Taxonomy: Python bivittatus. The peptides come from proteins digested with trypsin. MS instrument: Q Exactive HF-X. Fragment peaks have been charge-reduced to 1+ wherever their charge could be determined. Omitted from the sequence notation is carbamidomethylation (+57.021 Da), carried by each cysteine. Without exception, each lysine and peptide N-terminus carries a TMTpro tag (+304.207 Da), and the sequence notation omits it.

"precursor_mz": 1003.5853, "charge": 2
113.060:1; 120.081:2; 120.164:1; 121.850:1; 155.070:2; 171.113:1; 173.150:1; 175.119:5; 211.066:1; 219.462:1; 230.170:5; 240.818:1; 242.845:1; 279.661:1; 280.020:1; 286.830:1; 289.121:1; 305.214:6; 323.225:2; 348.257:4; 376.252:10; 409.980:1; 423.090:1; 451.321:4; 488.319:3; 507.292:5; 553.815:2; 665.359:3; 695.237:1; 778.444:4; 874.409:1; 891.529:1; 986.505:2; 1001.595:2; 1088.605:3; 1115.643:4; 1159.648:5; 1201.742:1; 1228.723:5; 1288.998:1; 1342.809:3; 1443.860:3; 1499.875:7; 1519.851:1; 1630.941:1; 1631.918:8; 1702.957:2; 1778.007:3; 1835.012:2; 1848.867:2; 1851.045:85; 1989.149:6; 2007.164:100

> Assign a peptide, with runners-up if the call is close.
AMGTLLNTALVEIISR
P(correct): 99%

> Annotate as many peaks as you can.
175.119 → y(1)
305.214 → cleaved tag
348.257 → a(1)
376.252 → b(1)
488.319 → y(4)
507.292 → b(2)
665.359 → b(4)
778.444 → b(5)
891.529 → b(6)
1001.595 → y(9)
1088.605 → b(8)-H2O
1115.643 → y(10)
1159.648 → b(9)-H2O
1228.723 → y(11)
1499.875 → y(14)
1631.918 → b(13)

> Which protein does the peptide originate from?
Centromere/kinetochore protein zw10 homolog (ZW10, A0A9F2QU82), residues 678 to 693.

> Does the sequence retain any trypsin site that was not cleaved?
There are none.